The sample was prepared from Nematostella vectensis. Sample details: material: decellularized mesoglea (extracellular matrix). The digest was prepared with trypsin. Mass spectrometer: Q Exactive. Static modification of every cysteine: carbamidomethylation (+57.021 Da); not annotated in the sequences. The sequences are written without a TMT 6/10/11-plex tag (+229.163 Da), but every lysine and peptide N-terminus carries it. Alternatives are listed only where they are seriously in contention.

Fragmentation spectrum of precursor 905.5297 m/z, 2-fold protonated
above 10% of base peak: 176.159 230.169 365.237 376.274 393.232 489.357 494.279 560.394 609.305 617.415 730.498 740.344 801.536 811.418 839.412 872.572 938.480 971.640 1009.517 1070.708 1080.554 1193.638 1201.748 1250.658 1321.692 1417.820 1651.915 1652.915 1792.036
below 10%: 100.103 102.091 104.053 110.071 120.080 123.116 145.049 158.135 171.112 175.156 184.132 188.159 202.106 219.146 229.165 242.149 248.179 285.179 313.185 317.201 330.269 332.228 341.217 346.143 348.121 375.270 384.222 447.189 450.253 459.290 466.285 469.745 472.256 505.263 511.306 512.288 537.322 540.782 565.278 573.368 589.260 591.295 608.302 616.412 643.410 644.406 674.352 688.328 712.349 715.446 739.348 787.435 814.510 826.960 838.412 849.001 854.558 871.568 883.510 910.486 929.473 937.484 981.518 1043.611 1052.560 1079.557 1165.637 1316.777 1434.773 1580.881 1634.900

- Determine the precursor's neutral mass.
  1809.045 Da, found by subtracting 1.00728 from the m/z and multiplying the difference by 2.

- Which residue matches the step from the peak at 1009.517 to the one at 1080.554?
  Taking the difference yields 71.037, in agreement with alanine (A), residue mass 71.037.

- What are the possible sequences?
  1) YTDMVVAAIGALK (confident)

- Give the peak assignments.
  376.274 is y1 | 489.357 is y2 | 560.394 is y3 | 617.415 is y4 | 730.498 is y5 | 801.536 is y6 | 872.572 is y7 | 971.640 is y8 | 1070.708 is y9 | 1201.748 is y10 | 1316.777 is y11 | 1417.820 is y12 | 393.232 is b1 | 494.279 is b2 | 609.305 is b3 | 740.344 is b4 | 839.412 is b5 | 938.480 is b6 | 1009.517 is b7 | 1080.554 is b8 | 1193.638 is b9 | 1250.658 is b10 | 1321.692 is b11 | 1434.773 is b12 | 591.295 is b3-18 | 365.237 is a1 | 466.285 is a2 | 712.349 is a4 | 811.418 is a5 | 910.486 is a6 | 981.518 is a7 | 1052.560 is a8 | 1165.637 is a9 | 171.112 is int VA | 242.149 is int VAA | 313.185 is int AAIG | 341.217 is int VVAA | 346.143 is int DMV | 348.121 is int TDM | 447.189 is int TDMV | 104.053 is imm(M) | 230.169 is tag ion

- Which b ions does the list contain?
  b1, b2, b3, b4, b5, b6, b7, b8, b9, b10, b11 and b12.

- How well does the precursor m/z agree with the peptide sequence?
  The error is -1.5 ppm, given a calculated m/z of 905.5311.